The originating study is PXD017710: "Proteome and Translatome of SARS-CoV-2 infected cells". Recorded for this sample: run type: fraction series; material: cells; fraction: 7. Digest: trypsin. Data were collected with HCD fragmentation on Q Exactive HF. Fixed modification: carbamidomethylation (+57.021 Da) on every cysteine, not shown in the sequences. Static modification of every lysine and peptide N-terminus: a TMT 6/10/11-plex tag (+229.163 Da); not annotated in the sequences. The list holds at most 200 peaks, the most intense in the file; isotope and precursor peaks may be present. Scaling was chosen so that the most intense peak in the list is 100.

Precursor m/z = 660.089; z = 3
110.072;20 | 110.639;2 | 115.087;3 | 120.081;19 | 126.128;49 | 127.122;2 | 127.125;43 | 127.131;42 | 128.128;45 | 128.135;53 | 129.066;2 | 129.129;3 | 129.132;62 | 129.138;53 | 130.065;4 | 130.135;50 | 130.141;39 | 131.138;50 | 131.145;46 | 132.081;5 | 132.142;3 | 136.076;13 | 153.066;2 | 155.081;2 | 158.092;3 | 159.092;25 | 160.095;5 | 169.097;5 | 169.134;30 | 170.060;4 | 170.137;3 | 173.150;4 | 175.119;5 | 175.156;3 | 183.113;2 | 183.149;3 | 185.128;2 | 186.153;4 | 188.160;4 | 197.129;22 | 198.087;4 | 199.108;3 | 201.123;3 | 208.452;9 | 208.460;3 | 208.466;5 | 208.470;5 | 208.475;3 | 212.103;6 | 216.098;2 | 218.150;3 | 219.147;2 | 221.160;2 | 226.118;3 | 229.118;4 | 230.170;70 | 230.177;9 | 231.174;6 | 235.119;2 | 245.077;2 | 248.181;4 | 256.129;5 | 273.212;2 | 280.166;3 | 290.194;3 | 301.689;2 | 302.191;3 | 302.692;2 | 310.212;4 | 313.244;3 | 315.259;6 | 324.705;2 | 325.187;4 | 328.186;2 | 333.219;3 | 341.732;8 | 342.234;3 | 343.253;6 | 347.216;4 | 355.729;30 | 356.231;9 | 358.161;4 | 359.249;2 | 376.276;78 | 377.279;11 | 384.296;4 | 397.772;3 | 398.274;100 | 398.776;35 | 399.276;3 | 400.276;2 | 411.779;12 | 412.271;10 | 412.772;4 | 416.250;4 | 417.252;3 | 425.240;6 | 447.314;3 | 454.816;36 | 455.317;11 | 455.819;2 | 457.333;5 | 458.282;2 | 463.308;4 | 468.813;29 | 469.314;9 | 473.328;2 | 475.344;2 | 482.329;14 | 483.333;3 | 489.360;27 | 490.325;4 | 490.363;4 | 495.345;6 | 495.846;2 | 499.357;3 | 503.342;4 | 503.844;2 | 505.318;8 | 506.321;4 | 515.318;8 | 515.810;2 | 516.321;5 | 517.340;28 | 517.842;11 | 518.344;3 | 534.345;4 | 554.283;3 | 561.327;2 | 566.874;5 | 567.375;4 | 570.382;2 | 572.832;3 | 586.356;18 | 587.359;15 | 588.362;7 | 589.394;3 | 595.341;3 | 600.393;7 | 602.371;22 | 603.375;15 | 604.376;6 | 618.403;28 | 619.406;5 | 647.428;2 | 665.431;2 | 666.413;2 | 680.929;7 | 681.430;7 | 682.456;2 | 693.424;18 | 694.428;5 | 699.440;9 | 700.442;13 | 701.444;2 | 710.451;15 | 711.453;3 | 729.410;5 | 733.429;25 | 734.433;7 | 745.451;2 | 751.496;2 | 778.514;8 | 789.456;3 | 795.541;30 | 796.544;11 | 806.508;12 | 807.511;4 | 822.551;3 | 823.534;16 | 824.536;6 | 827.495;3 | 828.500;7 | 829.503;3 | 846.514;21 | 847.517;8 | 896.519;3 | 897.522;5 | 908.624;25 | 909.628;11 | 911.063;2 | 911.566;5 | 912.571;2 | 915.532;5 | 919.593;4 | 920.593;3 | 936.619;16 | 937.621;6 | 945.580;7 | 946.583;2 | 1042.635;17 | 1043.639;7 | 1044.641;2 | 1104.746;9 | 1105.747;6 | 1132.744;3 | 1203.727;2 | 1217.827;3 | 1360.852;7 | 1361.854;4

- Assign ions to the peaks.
  376.276 [y1], 489.360 [y2], 618.403 [y3], 733.429 [y4], 846.514 [y5], 945.580 [y6], 1042.635 [y7], 343.253 [b1], 499.357 [b2], 710.451 [b4], 355.729 [b4 2+], 823.534 [b5], 412.271 [b5 2+], 936.619 [b6], 468.813 [b6 2+], 517.340 [b7 2+], 1132.744 [b8], 566.874 [b8 2+], 1360.852 [b10], 680.929 [b10 2+], 745.451 [b11 2+], 359.249 [y1-NH3], 600.393 [y3-H2O], 828.500 [y5-H2O], 482.329 [b2-NH3], 290.194 [b3-NH3 2+], 693.424 [b4-NH3], 347.216 [b4-NH3 2+], 806.508 [b5-NH3], 919.593 [b6-NH3], 315.259 [a1], 682.456 [a4], 795.541 [a5], 908.624 [a6], 1104.746 [a8], 310.212 [internal IPV], 325.187 [internal PNI], 328.186 [internal VLD], 358.161 [internal LDE], 425.240 [internal PVLD], 554.283 [internal PVLDE], 230.170 [tag ion], 126.128 [reporter ion], 127.122 [reporter ion], 127.125 [reporter ion], 127.131 [reporter ion], 128.128 [reporter ion], 128.135 [reporter ion], 129.129 [reporter ion], 129.132 [reporter ion], 129.138 [reporter ion], 130.135 [reporter ion], 130.141 [reporter ion], 131.138 [reporter ion], 131.145 [reporter ion], 132.142 [reporter ion M+1], 231.174 [tag ion M+1], 356.231 [b4 2+ M+1], 377.279 [y1 M+1], 412.772 [b5 2+ M+1], 469.314 [b6 2+ M+1], 483.333 [b2-NH3 M+1], 490.363 [y2 M+1], 517.842 [b7 2+ M+1], 518.344 [b7 2+ M+2], 567.375 [b8 2+ M+1], 619.406 [y3 M+1], 681.430 [b10 2+ M+1], 694.428 [b4-NH3 M+1], 711.453 [b4 M+1], 734.433 [y4 M+1], 796.544 [a5 M+1], 807.511 [b5-NH3 M+1], 824.536 [b5 M+1], 829.503 [y5-H2O M+1], 847.517 [y5 M+1], 909.628 [a6 M+1], 920.593 [b6-NH3 M+1], 937.621 [b6 M+1], 946.583 [y6 M+1], 1043.639 [y7 M+1], 1044.641 [y7 M+2], 1105.747 [a8 M+1], 1361.854 [b10 M+1]

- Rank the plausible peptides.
  LRPNIIPVLDEIK
ID confidence: 99%

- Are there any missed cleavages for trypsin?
  Missed cleavages: none.